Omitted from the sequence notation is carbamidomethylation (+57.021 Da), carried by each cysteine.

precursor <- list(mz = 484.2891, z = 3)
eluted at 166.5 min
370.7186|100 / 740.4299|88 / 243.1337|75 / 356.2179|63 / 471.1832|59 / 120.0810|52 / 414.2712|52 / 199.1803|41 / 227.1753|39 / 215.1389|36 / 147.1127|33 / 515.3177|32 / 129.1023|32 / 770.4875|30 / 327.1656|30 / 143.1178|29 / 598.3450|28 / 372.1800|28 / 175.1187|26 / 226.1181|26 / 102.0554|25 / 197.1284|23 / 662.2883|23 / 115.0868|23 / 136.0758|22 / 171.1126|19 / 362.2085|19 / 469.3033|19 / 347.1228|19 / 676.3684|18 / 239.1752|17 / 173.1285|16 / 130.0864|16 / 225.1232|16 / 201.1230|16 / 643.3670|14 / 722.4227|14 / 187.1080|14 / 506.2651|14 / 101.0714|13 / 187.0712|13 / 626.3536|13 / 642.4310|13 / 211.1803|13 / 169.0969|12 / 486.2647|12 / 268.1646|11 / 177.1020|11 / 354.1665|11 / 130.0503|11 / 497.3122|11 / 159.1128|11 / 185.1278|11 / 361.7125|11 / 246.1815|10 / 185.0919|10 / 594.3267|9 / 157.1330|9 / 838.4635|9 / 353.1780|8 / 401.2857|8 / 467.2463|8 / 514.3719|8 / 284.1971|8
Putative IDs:
  ILEIEIPQTPAVK (near certain, 99%)
PTMs: none | Chemical formula: C67H115N15O20 | Monoisotopic mass: 1449.8443 Da | Explained intensity: 62% | Order not fixed by the main ion series: P7-Q8
Identified fragments: Imm-Q (101.0714) | Imm-E (102.0554) | y1-H2O (129.1023) | y1-NH3 (130.0864) | int(AV-CO) (143.1178) | y1 (147.1127) | y3++ (159.1128) | int(PA) (169.0969) | int(AV) (171.1126) | a2 (199.1803) | int(LE-CO) (215.1389) | int(LE-H2O) (225.1232) | int(PQ) (226.1181) | b2 (227.1753) | int(LE) (243.1337) | y2 (246.1815) | int(PAV) (268.1646) | int(PQT) (327.1656) | b3 (356.2179) | y7-H2O++ (361.7125) | y7-NH3++ (362.2085) | y7++ (370.7186) | y4 (414.2712) | b4 (469.3033) | y5-H2O (497.3122) | y5 (515.3177) | int(PQTPAV) (594.3267) | b5 (598.3450) | y6-NH3 (626.3536) | y7-H2O (722.4227) | y7 (740.4299)

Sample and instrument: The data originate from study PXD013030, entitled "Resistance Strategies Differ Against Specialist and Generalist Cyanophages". Sample conditions: organism: Synechococcus; treatment: cyanophage infection. For digestion, trypsin was used. Fragmentation by HCD; spectra measured on Q Exactive.